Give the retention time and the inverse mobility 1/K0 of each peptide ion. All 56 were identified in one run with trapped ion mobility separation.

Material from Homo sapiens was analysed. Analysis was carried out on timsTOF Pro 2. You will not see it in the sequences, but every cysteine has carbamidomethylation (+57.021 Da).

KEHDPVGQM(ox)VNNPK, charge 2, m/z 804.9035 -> 1/K0 1.014, RT 6.5 min
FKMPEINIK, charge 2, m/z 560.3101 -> 1/K0 0.881, RT 28.7 min
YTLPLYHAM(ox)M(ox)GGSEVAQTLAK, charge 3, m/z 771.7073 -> 1/K0 1.010, RT 29.6 min
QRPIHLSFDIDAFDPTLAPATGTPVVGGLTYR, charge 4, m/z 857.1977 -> 1/K0 1.076, RT 39.9 min
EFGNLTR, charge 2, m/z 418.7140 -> 1/K0 0.759, RT 15.6 min
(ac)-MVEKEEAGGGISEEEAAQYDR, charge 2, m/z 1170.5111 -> 1/K0 1.223, RT 24.1 min
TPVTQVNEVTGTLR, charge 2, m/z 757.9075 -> 1/K0 0.984, RT 24.5 min
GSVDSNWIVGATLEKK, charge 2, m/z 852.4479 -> 1/K0 1.091, RT 29.7 min
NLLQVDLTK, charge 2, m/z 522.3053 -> 1/K0 0.833, RT 29.5 min
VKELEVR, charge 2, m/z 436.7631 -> 1/K0 0.770, RT 9.1 min
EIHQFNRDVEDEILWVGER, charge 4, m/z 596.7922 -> 1/K0 0.789, RT 33.7 min
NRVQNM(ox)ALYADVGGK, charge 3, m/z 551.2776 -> 1/K0 0.795, RT 14.9 min
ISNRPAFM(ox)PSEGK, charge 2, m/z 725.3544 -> 1/K0 0.952, RT 11.3 min
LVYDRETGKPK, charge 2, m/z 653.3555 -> 1/K0 0.911, RT 7.5 min
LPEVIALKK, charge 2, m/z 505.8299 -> 1/K0 0.829, RT 22.0 min
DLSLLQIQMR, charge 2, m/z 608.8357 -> 1/K0 0.874, RT 37.0 min
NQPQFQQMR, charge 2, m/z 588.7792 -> 1/K0 0.865, RT 13.7 min
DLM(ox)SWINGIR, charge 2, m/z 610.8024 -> 1/K0 0.868, RT 37.7 min
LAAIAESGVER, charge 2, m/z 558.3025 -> 1/K0 0.831, RT 16.4 min
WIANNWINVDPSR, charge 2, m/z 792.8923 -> 1/K0 1.005, RT 35.0 min
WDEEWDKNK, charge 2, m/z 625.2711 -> 1/K0 0.879, RT 15.5 min
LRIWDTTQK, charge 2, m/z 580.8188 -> 1/K0 0.882, RT 19.0 min
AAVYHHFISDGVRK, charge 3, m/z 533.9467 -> 1/K0 0.786, RT 12.3 min
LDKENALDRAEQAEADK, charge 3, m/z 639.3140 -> 1/K0 0.841, RT 14.2 min
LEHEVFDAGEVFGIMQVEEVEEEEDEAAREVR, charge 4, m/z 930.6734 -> 1/K0 1.099, RT 41.2 min
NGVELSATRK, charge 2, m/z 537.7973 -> 1/K0 0.843, RT 8.6 min
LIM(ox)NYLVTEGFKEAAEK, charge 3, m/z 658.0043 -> 1/K0 0.911, RT 31.6 min
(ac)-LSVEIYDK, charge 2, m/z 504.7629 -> 1/K0 0.835, RT 17.2 min
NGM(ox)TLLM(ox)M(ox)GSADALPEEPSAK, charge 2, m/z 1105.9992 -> 1/K0 1.185, RT 26.0 min
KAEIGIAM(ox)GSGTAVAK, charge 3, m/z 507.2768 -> 1/K0 0.784, RT 13.2 min
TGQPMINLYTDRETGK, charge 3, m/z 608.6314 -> 1/K0 0.806, RT 22.4 min
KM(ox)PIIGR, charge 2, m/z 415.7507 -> 1/K0 0.763, RT 8.4 min
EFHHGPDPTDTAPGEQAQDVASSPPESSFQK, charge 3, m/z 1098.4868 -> 1/K0 1.068, RT 18.9 min
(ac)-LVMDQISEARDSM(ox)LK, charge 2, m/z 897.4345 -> 1/K0 1.085, RT 34.4 min
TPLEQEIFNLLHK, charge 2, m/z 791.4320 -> 1/K0 1.048, RT 41.5 min
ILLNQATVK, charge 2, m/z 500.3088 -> 1/K0 0.813, RT 18.9 min
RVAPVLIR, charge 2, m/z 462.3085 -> 1/K0 0.828, RT 15.8 min
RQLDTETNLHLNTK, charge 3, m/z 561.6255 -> 1/K0 0.796, RT 13.8 min
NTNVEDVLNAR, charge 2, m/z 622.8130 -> 1/K0 0.908, RT 22.8 min
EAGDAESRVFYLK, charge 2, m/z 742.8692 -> 1/K0 0.999, RT 23.0 min
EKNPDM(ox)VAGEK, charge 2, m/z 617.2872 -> 1/K0 0.846, RT 5.6 min
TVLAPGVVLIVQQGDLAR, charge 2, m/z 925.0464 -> 1/K0 1.218, RT 39.7 min
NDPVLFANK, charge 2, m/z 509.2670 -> 1/K0 0.815, RT 21.2 min
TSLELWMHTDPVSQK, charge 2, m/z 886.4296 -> 1/K0 1.102, RT 30.9 min
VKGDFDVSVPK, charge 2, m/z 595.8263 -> 1/K0 0.881, RT 18.2 min
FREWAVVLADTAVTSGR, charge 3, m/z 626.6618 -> 1/K0 0.912, RT 35.3 min
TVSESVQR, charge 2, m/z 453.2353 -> 1/K0 0.770, RT 11.1 min
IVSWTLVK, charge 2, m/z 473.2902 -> 1/K0 0.816, RT 23.5 min
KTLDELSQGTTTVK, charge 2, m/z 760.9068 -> 1/K0 0.998, RT 14.6 min
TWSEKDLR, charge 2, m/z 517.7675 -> 1/K0 0.833, RT 13.1 min
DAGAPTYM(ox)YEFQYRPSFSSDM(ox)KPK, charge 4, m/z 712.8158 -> 1/K0 0.922, RT 26.4 min
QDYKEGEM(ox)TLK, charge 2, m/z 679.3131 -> 1/K0 0.955, RT 8.7 min
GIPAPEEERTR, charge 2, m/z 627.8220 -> 1/K0 0.914, RT 10.0 min
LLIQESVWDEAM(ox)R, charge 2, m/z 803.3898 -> 1/K0 1.012, RT 33.3 min
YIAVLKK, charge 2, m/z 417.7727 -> 1/K0 0.758, RT 13.0 min
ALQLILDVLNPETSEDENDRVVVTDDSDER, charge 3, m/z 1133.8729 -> 1/K0 1.127, RT 41.2 min